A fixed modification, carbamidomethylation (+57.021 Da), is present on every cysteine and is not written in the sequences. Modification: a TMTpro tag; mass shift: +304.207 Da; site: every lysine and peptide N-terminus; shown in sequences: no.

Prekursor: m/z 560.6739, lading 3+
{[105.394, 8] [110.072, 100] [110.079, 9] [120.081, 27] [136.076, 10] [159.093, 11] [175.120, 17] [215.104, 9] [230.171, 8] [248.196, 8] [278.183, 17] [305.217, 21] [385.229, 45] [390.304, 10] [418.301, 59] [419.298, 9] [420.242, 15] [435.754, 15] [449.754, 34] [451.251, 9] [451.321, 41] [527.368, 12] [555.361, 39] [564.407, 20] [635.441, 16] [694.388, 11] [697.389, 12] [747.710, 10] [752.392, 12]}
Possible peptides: {"IHVDEFALK": "99%"}
Modifications: only the fixed ones
Formula: C66[13C]14H128N14[15N]4O20
Intensity explained: 73%
Taxon: Mus musculus
Precursor neutral mass: 1679.000 Da
Assignments: 110.072: H immonium, 418.301: b1, 385.229: b4^2, 451.321: y1, 555.361: b2, 449.754: b5^2, 120.081: F immonium, 305.217: cleaved tag, 564.407: y2, 278.183: b2^2, 635.441: y3, 527.368: a2, 390.304: a1, 215.104: VD internal

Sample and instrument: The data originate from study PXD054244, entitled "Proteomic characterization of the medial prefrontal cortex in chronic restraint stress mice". Sample: Mus musculus. Medial prefrontal cortex lysed in SDS buffer with protease inhibitors, reduced with DTT, alkylated with iodoacetamide, acetone precipitated, digested, TMT labelled; LC-MS/MS on Orbitrap Fusion Lumos. Experimental condition: material: medial prefrontal cortex. Proteins were cut into peptides with trypsin. Measured on Orbitrap Fusion Lumos.